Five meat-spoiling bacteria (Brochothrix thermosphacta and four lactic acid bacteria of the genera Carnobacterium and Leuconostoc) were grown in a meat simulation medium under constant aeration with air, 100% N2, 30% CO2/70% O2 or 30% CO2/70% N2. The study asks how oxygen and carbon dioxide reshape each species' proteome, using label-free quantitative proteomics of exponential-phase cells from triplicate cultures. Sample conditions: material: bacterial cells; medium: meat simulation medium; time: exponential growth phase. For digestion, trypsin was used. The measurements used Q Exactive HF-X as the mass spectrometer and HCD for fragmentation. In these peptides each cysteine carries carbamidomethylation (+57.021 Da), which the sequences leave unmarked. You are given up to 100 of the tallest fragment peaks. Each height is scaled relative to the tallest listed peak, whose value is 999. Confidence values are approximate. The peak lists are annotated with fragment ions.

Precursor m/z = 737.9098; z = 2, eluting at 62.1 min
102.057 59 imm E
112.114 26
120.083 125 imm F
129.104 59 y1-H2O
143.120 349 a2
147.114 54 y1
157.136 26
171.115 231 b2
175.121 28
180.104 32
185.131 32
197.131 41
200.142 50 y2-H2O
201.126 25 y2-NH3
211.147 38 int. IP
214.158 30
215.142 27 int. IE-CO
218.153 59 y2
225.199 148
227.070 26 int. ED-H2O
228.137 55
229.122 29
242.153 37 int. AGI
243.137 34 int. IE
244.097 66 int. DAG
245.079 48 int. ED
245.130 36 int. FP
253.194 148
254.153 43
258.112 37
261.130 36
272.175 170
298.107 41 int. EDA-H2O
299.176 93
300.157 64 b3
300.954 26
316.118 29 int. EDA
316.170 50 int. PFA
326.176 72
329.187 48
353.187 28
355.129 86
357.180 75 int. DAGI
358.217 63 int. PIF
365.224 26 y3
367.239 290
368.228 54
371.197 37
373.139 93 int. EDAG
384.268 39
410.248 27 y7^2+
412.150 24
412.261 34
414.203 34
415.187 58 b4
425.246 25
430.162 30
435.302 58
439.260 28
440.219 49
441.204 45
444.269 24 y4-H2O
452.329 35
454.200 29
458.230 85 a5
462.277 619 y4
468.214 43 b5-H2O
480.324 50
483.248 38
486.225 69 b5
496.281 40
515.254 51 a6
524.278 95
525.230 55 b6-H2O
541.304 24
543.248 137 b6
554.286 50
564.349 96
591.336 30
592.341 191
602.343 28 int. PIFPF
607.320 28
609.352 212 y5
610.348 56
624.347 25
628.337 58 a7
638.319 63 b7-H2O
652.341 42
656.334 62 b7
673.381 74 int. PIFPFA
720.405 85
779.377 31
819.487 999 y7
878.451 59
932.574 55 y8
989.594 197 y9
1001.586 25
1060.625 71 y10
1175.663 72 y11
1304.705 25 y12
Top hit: GIEDAGIPIFPFAK
Est. probability: 99%
Modified residues: none; Calculated monoisotopic mass: 1473.7868 Da; Precursor error: +12.4 ppm; Explained intensity: 62%; Bond coverage: 11 of 13; Protein match: UDP-N-acetylmuramate--L-alanine ligase (murC, A0AAW8RB66); Residues: 45-58; Organism: Carnobacterium divergens; Order taken from the database: G1-I2, P8-I9